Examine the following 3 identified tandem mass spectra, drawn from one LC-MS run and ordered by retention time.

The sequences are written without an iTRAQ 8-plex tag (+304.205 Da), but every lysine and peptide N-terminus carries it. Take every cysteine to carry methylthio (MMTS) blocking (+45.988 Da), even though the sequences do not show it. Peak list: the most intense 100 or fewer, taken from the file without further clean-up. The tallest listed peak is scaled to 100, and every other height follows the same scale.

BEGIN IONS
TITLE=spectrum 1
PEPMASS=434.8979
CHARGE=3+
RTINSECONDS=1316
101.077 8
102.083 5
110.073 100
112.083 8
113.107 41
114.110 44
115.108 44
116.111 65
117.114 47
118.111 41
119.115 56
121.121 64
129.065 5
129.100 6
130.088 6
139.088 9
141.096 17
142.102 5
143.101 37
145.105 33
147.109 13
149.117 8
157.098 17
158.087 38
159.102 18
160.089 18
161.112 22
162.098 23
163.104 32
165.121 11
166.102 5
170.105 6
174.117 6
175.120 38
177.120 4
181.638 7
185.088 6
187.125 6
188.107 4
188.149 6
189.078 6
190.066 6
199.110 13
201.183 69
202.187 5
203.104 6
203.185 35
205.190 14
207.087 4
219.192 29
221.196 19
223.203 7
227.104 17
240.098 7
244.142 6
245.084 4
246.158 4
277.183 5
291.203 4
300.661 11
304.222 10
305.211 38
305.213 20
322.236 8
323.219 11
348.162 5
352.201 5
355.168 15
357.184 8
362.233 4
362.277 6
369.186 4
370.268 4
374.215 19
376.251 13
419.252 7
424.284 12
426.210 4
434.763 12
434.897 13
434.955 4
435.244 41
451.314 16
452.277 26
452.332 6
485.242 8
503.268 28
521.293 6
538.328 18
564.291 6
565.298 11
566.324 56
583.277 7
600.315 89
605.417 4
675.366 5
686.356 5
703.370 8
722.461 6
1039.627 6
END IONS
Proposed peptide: FNHPEQAR
Match confidence: 98%
Explained peaks: 110.073 (immonium H), 600.315 (y5), 116.111 (reporter ion), 121.121 (reporter ion), 566.324 (b2), 119.115 (reporter ion), 117.114 (reporter ion), 115.108 (reporter ion), 114.110 (reporter ion), 113.107 (reporter ion), 118.111 (reporter ion), 175.120 (y1), 452.277 (b1), 305.213 (intact tag), 374.215 (y3), 538.328 (a2), 434.897 (parent+++), 424.284 (a1), 300.661 (y5++), 357.184 (y3-NH3), 485.242 (y4-H2O), 703.370 (b3), 583.277 (y5-NH3), 686.356 (b3-NH3), 352.201 (b3++), 246.158 (y2), 426.210 (y7++), 369.186 (y6++)

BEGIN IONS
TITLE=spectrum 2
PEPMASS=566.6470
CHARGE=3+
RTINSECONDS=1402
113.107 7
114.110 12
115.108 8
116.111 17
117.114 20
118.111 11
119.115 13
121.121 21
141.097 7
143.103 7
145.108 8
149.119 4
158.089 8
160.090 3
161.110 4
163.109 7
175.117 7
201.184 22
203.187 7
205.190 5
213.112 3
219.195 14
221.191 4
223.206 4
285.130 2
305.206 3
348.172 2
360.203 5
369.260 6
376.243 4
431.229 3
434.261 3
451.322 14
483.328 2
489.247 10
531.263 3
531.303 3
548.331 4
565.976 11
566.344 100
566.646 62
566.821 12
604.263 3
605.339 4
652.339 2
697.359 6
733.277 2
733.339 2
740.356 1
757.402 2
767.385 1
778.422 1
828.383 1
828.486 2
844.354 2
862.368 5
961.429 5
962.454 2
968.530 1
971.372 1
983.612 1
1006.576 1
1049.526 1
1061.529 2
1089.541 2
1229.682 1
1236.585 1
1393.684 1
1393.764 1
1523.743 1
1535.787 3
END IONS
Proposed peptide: KVEEDEAGGR
Match confidence: 99%
Explained peaks: 566.646 (parent+++), 121.121 (reporter ion), 117.114 (reporter ion), 116.111 (reporter ion), 119.115 (reporter ion), 114.110 (reporter ion), 118.111 (reporter ion), 489.247 (y5), 115.108 (reporter ion), 113.107 (reporter ion), 175.117 (y1), 369.260 (b1++), 862.368 (y8), 961.429 (y9), 360.203 (y4), 605.339 (b5++), 604.263 (y6), 844.354 (y8-H2O)

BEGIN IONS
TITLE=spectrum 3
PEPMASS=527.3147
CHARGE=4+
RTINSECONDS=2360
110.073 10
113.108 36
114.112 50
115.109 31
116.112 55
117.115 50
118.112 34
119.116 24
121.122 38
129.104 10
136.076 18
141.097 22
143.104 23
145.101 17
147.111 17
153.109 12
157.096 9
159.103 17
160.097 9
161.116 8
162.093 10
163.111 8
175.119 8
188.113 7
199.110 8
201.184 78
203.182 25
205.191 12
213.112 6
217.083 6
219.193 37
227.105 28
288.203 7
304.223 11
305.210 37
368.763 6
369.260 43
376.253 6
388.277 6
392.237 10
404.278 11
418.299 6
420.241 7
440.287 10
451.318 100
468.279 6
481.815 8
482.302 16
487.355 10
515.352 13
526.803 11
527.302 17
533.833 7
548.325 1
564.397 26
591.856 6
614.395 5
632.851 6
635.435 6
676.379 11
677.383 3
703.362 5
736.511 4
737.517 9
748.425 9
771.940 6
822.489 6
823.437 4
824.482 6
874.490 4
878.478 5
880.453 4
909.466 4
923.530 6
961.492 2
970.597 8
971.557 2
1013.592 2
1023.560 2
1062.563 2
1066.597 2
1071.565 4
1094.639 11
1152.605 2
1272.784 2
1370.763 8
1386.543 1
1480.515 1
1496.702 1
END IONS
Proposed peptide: KPEMFETAIK
Match confidence: 99%
Explained peaks: 451.318 (y1), 116.112 (reporter ion), 114.112 (reporter ion), 117.115 (reporter ion), 369.260 (b1++), 121.122 (reporter ion), 305.210 (intact tag), 113.108 (reporter ion), 118.112 (reporter ion), 115.109 (reporter ion), 564.397 (y2), 119.116 (reporter ion), 482.302 (b3++), 1094.639 (b4), 737.517 (b1), 1370.763 (b6), 771.940 (b8++), 635.435 (y3)

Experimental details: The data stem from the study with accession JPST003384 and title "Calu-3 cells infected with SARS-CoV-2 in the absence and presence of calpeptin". Sampled organism(s): Homo sapiens. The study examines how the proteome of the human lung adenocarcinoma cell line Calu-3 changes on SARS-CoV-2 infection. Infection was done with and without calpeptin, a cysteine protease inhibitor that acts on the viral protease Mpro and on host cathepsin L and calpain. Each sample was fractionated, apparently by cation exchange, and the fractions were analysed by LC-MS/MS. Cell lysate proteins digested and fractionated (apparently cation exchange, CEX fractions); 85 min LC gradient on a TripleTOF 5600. Protein digestion was performed with trypsin. Instrument for these spectra: TripleTOF 5600.